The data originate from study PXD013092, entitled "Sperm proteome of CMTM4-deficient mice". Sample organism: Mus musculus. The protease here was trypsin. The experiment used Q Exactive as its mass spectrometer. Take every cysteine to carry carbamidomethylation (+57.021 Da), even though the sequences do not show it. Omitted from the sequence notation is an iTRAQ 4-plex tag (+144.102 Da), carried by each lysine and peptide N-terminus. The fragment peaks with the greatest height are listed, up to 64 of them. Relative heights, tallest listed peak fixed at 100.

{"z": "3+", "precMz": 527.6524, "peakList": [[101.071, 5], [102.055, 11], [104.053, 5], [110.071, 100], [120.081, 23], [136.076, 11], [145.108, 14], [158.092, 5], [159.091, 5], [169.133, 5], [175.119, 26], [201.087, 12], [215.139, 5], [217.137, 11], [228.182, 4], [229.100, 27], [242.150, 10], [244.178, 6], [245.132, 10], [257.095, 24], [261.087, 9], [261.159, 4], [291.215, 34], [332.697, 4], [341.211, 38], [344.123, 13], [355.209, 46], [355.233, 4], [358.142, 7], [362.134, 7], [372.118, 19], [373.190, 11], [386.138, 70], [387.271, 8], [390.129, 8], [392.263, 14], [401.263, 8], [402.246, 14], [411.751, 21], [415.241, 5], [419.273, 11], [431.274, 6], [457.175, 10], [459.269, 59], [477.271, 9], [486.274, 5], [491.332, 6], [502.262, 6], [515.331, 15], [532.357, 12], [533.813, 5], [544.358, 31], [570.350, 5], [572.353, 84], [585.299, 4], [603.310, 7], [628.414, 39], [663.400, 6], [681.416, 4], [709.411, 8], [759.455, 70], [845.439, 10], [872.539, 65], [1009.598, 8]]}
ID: VTNLHLMLQLVR
ID confidence: very strong, 99%
Elemental formula: C68[13C]3H125N20[15N]O17S; Monoisotopic mass: 1579.9354 Da; Precursor mass error: -0.0 ppm; Matched intensity: 60%; Bond coverage: 9 of 11; Source protein: General vesicular transport factor p115 (Uso1, Q9Z1Z0); Residues: 277-288; Neutral mass: 1579.935 Da; Residues whose order the peaks leave open: T2-N3, L10-V11
Fragment annotation:
175.12 → y1
387.27 → y3
515.33 → y4
628.41 → y5
759.46 → y6
872.54 → y7
1009.60 → y8
244.18 → b1
459.27 → b3
572.35 → b4
709.41 → b5
355.21 → b5²⁺
411.75 → b6²⁺
477.27 → b7²⁺
533.81 → b8²⁺
158.09 → y1-NH3
431.27 → a3
544.36 → a4
681.42 → a5
217.14 → int(LM-CO)
242.15 → int(LQ)
245.13 → int(LM)
355.23 → int(LQL)
373.19 → int(MLQ)
486.27 → int(LMLQ)
101.07 → imm. Q
104.05 → imm. M
110.07 → imm. H
145.11 → whole tag